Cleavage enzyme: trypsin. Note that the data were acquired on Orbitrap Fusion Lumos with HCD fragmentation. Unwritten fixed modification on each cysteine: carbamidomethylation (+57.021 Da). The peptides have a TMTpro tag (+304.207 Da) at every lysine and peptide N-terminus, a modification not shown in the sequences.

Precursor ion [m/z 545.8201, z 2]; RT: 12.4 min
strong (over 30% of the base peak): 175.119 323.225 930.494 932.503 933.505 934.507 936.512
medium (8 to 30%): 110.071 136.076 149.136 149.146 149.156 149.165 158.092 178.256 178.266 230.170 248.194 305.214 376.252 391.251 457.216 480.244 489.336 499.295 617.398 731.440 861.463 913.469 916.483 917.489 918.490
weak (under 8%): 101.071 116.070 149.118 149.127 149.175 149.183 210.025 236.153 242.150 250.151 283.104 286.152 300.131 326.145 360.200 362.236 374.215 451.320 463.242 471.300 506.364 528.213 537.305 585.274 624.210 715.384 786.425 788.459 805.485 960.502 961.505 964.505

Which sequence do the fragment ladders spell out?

The precursor appears at m/z 545.8201 with charge 2+; its neutral mass is 1089.626 Da.

For the y series, read from the C-terminus and start from water plus a proton (19.018):
y1 175.119: +156.101 = R
y3 360.200: +185.081 = a gap (could be A + N, or G + Q, in either order)
y? 715.384: +355.184 = residues left unassigned
Last y ion to MH+: 375.25 = A with the terminal +304.21

b ions, from the N-terminus, starting at a proton (1.007):
b1 376.252: +375.245 = A with the terminal +304.21
b2 489.336: +113.084 = L/I
b3 617.398: +128.062 = Q
b4 731.440: +114.042 = N
b5 788.459: +57.019 = G
Between the last b ion and the whole peptide (MH+ - H2O): 284.16 = a gap (could be Q + R, in either order)

Joining the ladders at b 788.459 and y 175.119: 128.06 = Q

Peptide matched to the spectrum: ALQNGQR, computed mass 1089.622 Da. Note that the steps do not separate L from I.

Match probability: 0.99
Fragment ions:
175.119 y1+
360.200 y3+
715.384 y6+
376.252 b1+
489.336 b2+
617.398 b3+
731.440 b4+
788.459 b5+
158.092 y1-NH3+
286.152 y2-NH3+
457.216 y4-NH3+
585.274 y5-NH3+
537.305 p-NH3++
101.071 imm Q
305.214 tag ion